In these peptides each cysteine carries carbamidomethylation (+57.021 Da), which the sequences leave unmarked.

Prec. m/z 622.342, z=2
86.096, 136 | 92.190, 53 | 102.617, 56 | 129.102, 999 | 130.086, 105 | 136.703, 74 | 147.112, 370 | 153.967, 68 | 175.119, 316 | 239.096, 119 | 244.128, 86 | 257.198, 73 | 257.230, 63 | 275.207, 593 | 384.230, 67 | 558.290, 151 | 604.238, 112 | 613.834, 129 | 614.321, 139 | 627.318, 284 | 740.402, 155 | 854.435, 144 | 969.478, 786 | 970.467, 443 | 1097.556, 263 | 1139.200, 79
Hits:
- NRLNELNDKK (high)
Mods: none | Molecular formula: C51H90N18O18 | Calculated mass: 1242.6680 Da | Matched intensity: 71% | Cleavages seen: 6 of 9 | Protein match: Chromosomal replication initiator protein DnaA (dnaA, O26057) | Position in protein: 441-450 | Taxon: Helicobacter pylori | Residues the ladder does not order: N1-L3, N4-E5
What each peak is: y1 (147.112) | y2 (275.207) | b3 (384.230) | b5 (627.318) | b6 (740.402) | b7 (854.435) | b8 (969.478) | b9 (1097.556) | y1-H2O (129.102) | y1-NH3 (130.086) | y2-H2O (257.198) | precursor-NH3++ (613.834) | internal-DK (244.128) | imm(L/I) (86.096)

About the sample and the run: Sample conditions: organism: Helicobacter pylori. The digestion used trypsin.